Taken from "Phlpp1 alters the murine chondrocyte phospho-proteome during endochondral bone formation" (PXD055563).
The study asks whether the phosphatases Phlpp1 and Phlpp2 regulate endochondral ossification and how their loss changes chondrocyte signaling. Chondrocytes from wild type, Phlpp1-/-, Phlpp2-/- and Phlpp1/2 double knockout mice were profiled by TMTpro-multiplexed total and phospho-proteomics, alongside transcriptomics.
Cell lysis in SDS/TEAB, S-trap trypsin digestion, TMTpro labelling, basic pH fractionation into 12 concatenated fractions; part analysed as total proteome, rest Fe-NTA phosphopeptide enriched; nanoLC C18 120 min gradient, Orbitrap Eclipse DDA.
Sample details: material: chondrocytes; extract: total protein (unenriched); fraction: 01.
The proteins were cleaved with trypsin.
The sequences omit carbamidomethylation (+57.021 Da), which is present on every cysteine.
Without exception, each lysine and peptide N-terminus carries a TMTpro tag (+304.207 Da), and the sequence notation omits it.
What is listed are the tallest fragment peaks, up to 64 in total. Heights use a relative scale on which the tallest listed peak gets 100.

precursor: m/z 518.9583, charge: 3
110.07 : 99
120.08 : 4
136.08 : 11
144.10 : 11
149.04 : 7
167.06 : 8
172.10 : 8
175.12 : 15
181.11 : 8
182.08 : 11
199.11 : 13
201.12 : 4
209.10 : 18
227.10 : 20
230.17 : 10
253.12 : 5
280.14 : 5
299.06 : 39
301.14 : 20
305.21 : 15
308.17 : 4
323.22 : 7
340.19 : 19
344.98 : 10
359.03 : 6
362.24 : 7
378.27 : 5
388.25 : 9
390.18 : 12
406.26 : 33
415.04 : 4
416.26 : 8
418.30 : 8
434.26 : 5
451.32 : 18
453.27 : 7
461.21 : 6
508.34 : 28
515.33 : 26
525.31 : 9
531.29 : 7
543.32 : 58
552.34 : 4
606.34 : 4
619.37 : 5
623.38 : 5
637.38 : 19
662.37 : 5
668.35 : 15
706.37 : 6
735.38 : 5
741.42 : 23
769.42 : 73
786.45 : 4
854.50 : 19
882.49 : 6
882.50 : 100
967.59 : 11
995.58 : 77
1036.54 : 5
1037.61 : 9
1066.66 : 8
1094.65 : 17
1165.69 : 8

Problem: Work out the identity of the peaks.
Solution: imm(H) (110.07) | imm(Y) (136.08) | AH-CO internal (181.11) | y_1 (182.08) | PE-CO internal (199.11) | AH internal (209.10) | PE internal (227.10) | y_2 (253.12) | AHA internal (280.14) | cleaved tag (305.21) | VAH internal (308.17) | PEL internal (340.19) | a_1 (378.27) | y_3 (390.18) | b_1 (406.26) | PELL internal (453.27) | y_4 (461.21) | a_2 (515.33) | b_2-H2O (525.31) | b_2 (543.32) | PELLV internal (552.34) | PELLVA internal (623.38) | a_4 (741.42) | b_4 (769.42) | y_7 (786.45) | a_5 (854.50) | b_5 (882.50) | a_6 (967.59) | b_6 (995.58) | a_7 (1066.66) | b_7 (1094.65) | b_8 (1165.69)

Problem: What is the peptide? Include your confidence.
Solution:
1. THPELLVAHAY - 99%

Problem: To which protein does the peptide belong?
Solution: Heme oxygenase 1 (Hmox1, P14901), residues 124 to 134.